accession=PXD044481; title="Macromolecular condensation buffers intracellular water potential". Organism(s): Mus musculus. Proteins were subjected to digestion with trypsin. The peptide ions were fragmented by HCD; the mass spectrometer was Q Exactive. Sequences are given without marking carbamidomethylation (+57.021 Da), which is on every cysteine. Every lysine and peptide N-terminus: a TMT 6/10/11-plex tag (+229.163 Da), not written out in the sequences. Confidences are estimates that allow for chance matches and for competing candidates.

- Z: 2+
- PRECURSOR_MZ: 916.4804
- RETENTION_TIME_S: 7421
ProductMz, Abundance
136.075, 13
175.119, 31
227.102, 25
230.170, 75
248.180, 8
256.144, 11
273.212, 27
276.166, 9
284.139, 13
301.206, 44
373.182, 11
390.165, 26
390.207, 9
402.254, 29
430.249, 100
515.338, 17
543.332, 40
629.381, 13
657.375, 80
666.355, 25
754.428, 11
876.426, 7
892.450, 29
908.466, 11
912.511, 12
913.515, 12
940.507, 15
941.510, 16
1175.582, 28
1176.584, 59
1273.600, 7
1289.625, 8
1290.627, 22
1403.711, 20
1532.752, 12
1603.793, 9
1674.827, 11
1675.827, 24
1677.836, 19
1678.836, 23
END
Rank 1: AELNPWPEYINTR, confident
PTMs: only the fixed ones
Elemental formula: C81[13C]4H127N20[15N]O24
Theoretical neutral mass: 1830.9467 Da
Precursor mass error: -0.3 ppm
Explained intensity: 76%
Bonds covered: 10 of 12
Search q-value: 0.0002
From protein: Threonine--tRNA ligase 1, cytoplasmic (Tars1, Q9D0R2)
Residues: 44-56
Taxon: Mus musculus
Neutral mass: 1830.946 Da
Order taken from the database: P7-E8, Y9-I10
Peaks accounted for: 136.075 imm. Y, 175.119 y1, 227.102 internal PE, 230.170 tag ion, 256.144 internal PW-CO, 273.212 a1, 276.166 y2, 284.139 internal PW, 301.206 b1, 373.182 y3-NH3, 390.165 internal PEY, 390.207 y3, 402.254 a2, 430.249 b2, 515.338 a3, 543.332 b3, 629.381 a4, 657.375 b4, 666.355 y5, 754.428 b5, 892.450 y7, 912.511 a6, 913.515 a6 13C, 940.507 b6, 941.510 b6 13C, 1175.582 y9, 1289.625 y10